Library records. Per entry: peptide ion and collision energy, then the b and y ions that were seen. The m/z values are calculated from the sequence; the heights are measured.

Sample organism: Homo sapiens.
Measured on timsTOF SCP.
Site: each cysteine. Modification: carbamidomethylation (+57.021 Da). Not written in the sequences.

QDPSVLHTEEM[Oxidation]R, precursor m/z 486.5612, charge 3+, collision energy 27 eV
244.093 (398) <b2>
322.154 (362) <y2>
389.198 (632) <b7++>
409.677 (473) <y6++>
428.178 (310) <b4>
451.197 (902) <y3>
466.219 (898) <y7++>
515.753 (623) <y8++>
559.269 (999) <y9++>
580.240 (756) <y4>
607.795 (685) <y10++>
665.309 (230) <y11++>
681.287 (955) <y5>
818.346 (575) <y6>
878.437 (283) <b8>
931.430 (221) <y7>
1030.499 (234) <y8>
1117.531 (190) <y9>

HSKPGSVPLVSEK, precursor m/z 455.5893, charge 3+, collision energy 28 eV
225.098 (264) <b2>
276.155 (204) <y2>
336.700 (528) <y6++>
347.188 (449) <b7++>
353.193 (156) <b3>
363.187 (465) <y3>
450.246 (334) <b4>
452.256 (433) <b9++>
462.256 (328) <y4>
507.267 (331) <b5>
545.306 (398) <b11++>
570.835 (334) <y11++>
575.340 (573) <y5>
594.299 (286) <b6>
672.393 (999) <y6>
693.368 (255) <b7>
771.461 (67) <y7>

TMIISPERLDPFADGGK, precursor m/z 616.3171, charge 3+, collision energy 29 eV
233.095 (177) <b2>
261.156 (303) <y3>
346.174 (326) <y7++>
346.180 (225) <b3>
376.183 (241) <y4>
403.688 (348) <y8++>
447.220 (163) <y5>
594.288 (241) <y6>
651.328 (359) <y12++>
691.341 (188) <y7>
694.844 (278) <y13++>
751.386 (999) <y14++>
807.928 (847) <y15++>
873.448 (270) <y16++>

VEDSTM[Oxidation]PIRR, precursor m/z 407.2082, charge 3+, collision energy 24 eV
331.220 (298) <y2>
431.177 (215) <b4>
438.740 (160) <y7++>
496.253 (402) <y8++>
541.357 (229) <y4>
560.774 (999) <y9++>

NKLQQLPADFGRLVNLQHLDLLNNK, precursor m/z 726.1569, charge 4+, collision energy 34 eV
356.229 (268) <b3>
483.772 (999) <y8++>
601.367 (300) <y5>
612.346 (486) <b5>
968.542 (497) <b17++>

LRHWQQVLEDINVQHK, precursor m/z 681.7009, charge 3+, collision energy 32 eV
425.228 (999) <b6++>
474.762 (806) <b7++>
531.304 (466) <b8++>
548.293 (986) <y9++>
593.331 (606) <b4>
625.342 (539) <y5>
653.339 (480) <b10++>
853.453 (293) <y7>
880.466 (679) <b14++>
1095.579 (473) <y9>

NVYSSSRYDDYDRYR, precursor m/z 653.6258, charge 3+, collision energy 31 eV
247.645 (349) <y3++>
338.182 (257) <y2>
377.182 (371) <b3>
386.690 (615) <y5++>
444.204 (934) <y6++>
494.283 (510) <y3>
583.249 (999) <y8++>
704.816 (414) <y10++>
748.332 (476) <y11++>
772.374 (113) <y5>
791.848 (305) <y12++>
873.379 (484) <y13++>
892.879 (545) <b14++>
922.914 (563) <y14++>
1072.469 (39) <b9>
1187.496 (249) <b10>

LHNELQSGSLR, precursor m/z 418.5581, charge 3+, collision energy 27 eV
247.622 (153) <b4++>
251.150 (511) <b2>
288.203 (344) <y2>
365.193 (260) <b3>
375.235 (260) <y3>
432.257 (745) <y4>
494.236 (618) <b4>
502.262 (165) <y9++>
519.289 (999) <y5>
607.320 (372) <b5>
647.347 (176) <y6>
735.378 (153) <b6>

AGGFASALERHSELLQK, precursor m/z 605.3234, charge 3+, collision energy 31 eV
275.171 (330) <y2>
333.156 (507) <b4>
404.193 (768) <b5>
427.740 (615) <y7++>
501.340 (369) <y4>
570.312 (983) <y9++>
626.854 (891) <y10++>
662.373 (745) <y11++>
705.889 (676) <y12++>
713.857 (546) <b14++>
717.414 (377) <y6>
741.407 (377) <y13++>
843.452 (546) <y15++>
871.963 (999) <y16++>

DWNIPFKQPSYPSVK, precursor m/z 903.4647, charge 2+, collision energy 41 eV
302.114 (510) <b2>
416.156 (515) <b3>
430.266 (434) <y4>
529.241 (414) <b4>
777.414 (373) <y7>
905.473 (999) <y8>
1029.515 (323) <b8>

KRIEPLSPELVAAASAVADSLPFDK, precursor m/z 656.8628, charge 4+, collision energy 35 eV
262.140 (476) <y2>
369.237 (428) <b6++>
398.287 (48) <b3>
409.208 (344) <y3>
412.753 (687) <b7++>
506.261 (878) <y4>
525.801 (682) <b9++>
527.330 (428) <b4>
582.343 (999) <b10++>
619.345 (412) <y5>
624.383 (375) <b5>
631.877 (565) <b11++>
667.396 (565) <b12++>
702.914 (619) <b13++>
706.377 (259) <y6>
737.467 (455) <b6>
738.433 (592) <b14++>
781.949 (243) <b15++>
787.925 (48) <y16++>
817.467 (544) <b16++>
821.404 (296) <y7>
824.499 (788) <b7>
892.441 (576) <y8>
921.552 (328) <b8>
991.509 (491) <y9>
1050.594 (735) <b9>
1062.547 (211) <y10>
1149.579 (407) <y11>
1163.678 (285) <b10>

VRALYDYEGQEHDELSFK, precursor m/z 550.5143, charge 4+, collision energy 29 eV
327.214 (356) <b3>
381.213 (692) <y3>
438.217 (789) <y7++>
440.298 (468) <b4>
494.297 (573) <y4>
502.738 (482) <y8++>
595.278 (608) <y10++>
603.361 (761) <b5>
623.340 (810) <y5>
659.799 (482) <y11++>
718.388 (999) <b6>
738.367 (538) <y6>
741.331 (713) <y12++>
798.844 (370) <y13++>
881.452 (391) <b7>